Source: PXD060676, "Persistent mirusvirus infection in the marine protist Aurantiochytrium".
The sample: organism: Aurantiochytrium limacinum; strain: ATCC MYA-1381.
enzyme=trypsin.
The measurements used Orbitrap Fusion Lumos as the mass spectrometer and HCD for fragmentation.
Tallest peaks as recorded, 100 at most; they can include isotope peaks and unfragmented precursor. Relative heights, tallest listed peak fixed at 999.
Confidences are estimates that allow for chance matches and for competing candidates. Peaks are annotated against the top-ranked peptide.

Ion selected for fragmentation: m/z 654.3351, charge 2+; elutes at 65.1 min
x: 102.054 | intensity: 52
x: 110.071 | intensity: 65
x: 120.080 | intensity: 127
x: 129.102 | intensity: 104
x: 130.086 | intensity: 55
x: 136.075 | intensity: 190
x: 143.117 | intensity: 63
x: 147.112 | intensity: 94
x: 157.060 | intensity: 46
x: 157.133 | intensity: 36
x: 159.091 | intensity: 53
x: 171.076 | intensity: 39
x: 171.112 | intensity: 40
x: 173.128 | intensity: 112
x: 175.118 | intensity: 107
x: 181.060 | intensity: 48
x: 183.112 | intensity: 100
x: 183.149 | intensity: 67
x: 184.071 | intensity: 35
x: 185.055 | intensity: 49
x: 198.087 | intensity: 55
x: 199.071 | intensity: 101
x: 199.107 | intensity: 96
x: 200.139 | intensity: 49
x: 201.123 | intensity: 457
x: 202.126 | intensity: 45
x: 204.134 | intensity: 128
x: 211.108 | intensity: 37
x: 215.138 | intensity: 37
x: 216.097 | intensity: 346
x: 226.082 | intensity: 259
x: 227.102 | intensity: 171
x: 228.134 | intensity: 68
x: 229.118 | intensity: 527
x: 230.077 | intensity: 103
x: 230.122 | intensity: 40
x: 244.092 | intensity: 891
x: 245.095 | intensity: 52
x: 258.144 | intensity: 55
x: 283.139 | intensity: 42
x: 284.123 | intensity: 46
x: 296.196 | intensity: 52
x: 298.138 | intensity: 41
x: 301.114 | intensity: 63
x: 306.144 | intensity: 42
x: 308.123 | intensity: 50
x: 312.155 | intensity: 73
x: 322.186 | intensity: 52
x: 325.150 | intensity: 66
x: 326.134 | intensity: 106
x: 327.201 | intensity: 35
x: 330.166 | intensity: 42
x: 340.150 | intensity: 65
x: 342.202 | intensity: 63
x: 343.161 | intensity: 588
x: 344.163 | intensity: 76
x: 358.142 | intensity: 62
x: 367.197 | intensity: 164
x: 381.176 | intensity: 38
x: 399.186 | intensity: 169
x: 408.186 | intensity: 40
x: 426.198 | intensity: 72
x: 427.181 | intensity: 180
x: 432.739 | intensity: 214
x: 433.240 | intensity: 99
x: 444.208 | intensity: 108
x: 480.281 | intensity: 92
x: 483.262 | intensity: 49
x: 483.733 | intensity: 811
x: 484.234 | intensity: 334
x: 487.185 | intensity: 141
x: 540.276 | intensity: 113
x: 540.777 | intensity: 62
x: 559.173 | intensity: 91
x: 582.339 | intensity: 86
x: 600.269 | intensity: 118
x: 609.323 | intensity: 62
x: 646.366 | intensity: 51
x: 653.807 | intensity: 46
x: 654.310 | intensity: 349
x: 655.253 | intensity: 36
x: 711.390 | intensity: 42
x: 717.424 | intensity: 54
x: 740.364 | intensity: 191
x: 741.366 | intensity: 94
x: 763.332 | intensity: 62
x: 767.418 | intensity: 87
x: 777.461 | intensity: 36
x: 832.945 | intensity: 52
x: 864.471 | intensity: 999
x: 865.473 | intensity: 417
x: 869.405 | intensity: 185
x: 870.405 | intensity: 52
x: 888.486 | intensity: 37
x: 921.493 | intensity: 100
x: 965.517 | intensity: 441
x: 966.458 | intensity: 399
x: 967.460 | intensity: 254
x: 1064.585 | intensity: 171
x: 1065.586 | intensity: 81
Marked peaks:
m/z 175.12: y1 +R
m/z 322.19: y2 +F
m/z 582.34: y4 +FL
m/z 767.42: y6 +GQ
m/z 864.47: y7 +P
m/z 432.74: y7^2
m/z 965.52: y8 +T
m/z 483.26: y8^2
m/z 1064.59: y9 +V
m/z 244.09: b2 +NE
m/z 343.16: b3 +V
m/z 444.21: b4 +T
m/z 226.08: b2-H2O
m/z 325.15: b3-H2O
m/z 326.13: b3-NH3
m/z 426.20: b4-H2O
m/z 427.18: b4-NH3
m/z 216.10: a2
m/z 171.11: int(TP-CO)
m/z 173.13: int(VT-CO)
m/z 183.11: int(VT-H2O)
m/z 199.11: int(TP)
m/z 201.12: int(VT)
m/z 211.11: int(EV-H2O)
m/z 229.12: int(EV)
m/z 283.14: int(PGQ)
m/z 312.16: int(EVT-H2O)
m/z 330.17: int(EVT)
m/z 102.05: Imm-E
m/z 120.08: Imm-F
m/z 202.13: int(VT) M+1
m/z 230.12: int(EV) M+1
m/z 245.10: b2 M+1
m/z 344.16: b3 M+1
m/z 433.24: y7^2 M+1
m/z 865.47: y7 M+1
m/z 1065.59: y9 M+1
Proposed peptide: NEVTPGQFLFR (confidence 0.90)
Monoisotopic mass: 1306.6670 Da
Precursor mass error: -8.7 ppm
Stretches of unproven order: N1-E2, G6-Q7, F8-L9